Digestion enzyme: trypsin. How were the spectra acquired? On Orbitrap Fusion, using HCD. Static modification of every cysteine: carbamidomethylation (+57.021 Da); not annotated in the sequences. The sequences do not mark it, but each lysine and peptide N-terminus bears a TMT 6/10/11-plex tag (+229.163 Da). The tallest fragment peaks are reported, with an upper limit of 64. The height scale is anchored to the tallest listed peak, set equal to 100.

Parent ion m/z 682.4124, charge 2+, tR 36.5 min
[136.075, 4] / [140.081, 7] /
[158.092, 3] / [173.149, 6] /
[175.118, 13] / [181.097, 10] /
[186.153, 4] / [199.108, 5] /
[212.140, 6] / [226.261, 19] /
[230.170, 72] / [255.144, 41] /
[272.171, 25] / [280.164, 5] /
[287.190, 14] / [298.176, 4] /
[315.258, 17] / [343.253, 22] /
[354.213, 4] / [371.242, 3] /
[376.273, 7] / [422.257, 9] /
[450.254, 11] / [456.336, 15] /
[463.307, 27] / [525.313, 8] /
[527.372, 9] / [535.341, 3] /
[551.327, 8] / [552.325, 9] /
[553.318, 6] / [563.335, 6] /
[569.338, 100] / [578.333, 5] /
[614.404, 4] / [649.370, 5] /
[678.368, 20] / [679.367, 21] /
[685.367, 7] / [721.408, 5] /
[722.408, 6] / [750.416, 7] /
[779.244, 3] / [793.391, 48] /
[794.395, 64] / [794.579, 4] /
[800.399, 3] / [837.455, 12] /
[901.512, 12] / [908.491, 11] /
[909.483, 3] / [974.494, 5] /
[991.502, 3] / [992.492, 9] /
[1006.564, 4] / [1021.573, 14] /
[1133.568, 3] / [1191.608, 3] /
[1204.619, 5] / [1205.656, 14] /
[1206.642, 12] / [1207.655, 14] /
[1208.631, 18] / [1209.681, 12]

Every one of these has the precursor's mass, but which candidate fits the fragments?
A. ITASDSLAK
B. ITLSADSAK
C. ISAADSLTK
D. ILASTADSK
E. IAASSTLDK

Chosen: D (ILASTADSK). Matching b and y ions: 3 for A, 4 for B, 3 for C, 13 for D and 3 for E.

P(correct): 99%
Assigned peaks: whole tag at 230.170 | a1 at 315.258 | b1 at 343.253 | y1 at 376.273 | b2 at 456.336 | y2 at 463.307 | b3 at 527.372 | y3 at 578.333 | b4 at 614.404 | y4 at 649.370 | y5 at 750.416 | y6 at 837.455 | b7 at 901.512 | y7 at 908.491 | y8 at 1021.573